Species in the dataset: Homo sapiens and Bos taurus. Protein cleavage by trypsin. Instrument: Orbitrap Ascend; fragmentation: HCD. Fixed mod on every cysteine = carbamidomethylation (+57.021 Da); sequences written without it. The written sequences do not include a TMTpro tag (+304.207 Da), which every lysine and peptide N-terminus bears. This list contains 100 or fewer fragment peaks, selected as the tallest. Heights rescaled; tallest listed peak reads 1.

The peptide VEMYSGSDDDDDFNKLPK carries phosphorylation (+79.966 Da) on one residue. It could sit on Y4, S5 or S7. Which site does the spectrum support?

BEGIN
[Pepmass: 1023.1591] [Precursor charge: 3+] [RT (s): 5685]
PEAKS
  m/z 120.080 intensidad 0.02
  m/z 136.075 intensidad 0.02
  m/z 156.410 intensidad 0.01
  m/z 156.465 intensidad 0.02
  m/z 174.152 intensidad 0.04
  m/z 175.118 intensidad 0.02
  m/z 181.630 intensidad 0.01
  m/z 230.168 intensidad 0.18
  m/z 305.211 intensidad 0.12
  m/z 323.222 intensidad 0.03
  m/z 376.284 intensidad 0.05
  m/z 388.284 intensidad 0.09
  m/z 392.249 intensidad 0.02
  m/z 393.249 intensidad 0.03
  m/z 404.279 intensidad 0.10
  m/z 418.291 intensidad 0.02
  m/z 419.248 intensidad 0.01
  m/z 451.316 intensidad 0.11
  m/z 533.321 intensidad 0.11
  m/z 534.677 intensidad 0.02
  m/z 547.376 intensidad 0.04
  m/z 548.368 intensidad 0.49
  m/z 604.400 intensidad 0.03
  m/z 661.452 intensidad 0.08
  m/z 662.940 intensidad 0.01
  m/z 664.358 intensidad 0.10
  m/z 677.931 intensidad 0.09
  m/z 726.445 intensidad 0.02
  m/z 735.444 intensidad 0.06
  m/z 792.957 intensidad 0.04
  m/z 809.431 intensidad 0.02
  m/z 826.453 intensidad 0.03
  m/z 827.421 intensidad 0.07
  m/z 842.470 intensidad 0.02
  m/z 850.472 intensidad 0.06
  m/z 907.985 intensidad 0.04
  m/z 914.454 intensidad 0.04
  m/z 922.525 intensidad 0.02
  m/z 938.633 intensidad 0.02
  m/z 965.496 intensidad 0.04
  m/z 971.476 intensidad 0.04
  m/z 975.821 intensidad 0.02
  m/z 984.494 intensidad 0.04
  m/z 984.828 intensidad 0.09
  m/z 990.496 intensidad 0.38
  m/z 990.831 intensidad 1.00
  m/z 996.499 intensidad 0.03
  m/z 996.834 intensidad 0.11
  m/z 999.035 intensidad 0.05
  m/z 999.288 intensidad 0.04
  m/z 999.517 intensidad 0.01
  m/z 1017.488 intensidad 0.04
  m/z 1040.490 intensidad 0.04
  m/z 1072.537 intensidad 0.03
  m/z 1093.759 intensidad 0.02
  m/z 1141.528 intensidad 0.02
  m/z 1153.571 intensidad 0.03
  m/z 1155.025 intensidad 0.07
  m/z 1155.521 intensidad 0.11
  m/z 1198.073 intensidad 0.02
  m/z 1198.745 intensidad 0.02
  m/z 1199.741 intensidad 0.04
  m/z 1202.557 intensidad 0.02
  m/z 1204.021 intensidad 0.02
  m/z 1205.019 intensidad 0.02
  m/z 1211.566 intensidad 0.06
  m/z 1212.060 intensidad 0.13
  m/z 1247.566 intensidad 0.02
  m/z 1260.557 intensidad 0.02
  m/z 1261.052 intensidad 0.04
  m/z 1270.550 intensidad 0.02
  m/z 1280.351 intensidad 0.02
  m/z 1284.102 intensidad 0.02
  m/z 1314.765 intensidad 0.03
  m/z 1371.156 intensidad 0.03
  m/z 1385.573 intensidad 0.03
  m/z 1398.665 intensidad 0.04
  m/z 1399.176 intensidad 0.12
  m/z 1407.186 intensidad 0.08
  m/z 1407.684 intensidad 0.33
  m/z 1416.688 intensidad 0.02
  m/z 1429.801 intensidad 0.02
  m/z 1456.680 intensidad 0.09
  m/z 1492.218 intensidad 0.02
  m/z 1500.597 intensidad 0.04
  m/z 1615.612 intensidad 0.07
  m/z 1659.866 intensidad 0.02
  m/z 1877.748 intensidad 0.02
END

Site = S7; peptide = VEMYSGS(+79.97)DDDDDFNKLPK. The observation of b5 at 914.454 and b6 at 971.476 is consistent with S7 and inconsistent with S5. A fit to b4 at 827.421, b5 at 914.454 and b6 at 971.476 is obtained with S7 and not with Y4.

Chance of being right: 98%
Matched peaks:
  451.316 y1
  548.368 y2
  661.452 y3
  1093.759 y4
  547.376 y4++
  604.400 y5++
  677.931 y6++
  735.444 y7++
  792.957 y8++
  850.472 y9++
  907.985 y10++
  965.496 y11++
  1202.557 y15++
  404.279 b1
  533.321 b2
  664.358 b3
  827.421 b4
  914.454 b5
  971.476 b6
  1204.021 b15++
  1260.557 b16++
  726.445 y7-H2O++
  1153.571 y15-H3PO4++
  1040.490 b7-H3PO4
  1155.521 b8-H3PO4
  1270.550 b9-H3PO4
  1385.573 b10-H3PO4
  1500.597 b11-H3PO4
  1615.612 b12-H3PO4
  1155.025 b15-H3PO4++
  1211.566 b16-H3PO4++
  376.284 a1
  990.496 parent-H3PO4+++
  1017.488 parent-NH3+++
  120.080 immonium F
  136.075 immonium Y
  305.211 intact tag
  990.831 parent-H3PO4+++ 13C
  1212.060 b16-H3PO4++ 13C
  1261.052 b16++ 13C